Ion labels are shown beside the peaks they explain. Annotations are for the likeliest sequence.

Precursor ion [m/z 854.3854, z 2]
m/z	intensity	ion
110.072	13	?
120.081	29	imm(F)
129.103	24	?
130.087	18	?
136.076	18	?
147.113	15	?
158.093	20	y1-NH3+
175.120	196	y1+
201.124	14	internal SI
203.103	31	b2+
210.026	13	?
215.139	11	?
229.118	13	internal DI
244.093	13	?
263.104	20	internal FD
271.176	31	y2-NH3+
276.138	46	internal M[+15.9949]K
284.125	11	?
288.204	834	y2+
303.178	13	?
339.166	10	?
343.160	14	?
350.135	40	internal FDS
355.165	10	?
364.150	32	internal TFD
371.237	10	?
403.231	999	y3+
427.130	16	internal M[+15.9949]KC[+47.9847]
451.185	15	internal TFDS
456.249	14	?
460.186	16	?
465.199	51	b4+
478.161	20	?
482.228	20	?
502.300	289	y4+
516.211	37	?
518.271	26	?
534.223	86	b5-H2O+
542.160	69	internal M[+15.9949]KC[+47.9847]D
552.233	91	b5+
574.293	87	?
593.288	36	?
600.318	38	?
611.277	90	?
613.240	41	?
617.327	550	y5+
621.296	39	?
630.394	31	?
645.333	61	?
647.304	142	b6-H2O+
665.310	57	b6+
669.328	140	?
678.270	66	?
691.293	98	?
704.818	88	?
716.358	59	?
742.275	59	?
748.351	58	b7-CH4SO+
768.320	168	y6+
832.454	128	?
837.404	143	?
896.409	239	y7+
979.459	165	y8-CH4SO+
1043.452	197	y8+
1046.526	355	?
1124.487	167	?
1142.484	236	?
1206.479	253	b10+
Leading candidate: TTFDSIM[+15.9949]KC[+47.9847]DVDIR
Confidence: highly likely, 90%
Formula: C69H114N18O28S2
Calculated monoisotopic mass: 1706.7491 Da
Mass error: +4.2 ppm
Backbone bonds with an ion: 11 of 13
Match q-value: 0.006
From protein: Actin (ACT1, P53476)
Protein positions: 278-291
Order not fixed by the main ion series: F3-D4

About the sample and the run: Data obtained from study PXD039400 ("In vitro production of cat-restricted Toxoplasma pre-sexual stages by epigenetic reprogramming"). The study's record names Homo sapiens and Toxoplasma gondii RH. Sample conditions: strain: RH AP2XII-1 mAID / AP2XI-2 mAID; material: infected human foreskin fibroblast cells; genotype: AP2XII-1 and AP2XI-2 conditional double knockdown (auxin-inducible degron); treatment: indole-3-acetic acid (AP2 depletion); time: 48 h; medium: DMEM with 10% fetal bovine serum. Enzyme: trypsin. The instrument in this experiment was Q Exactive HF.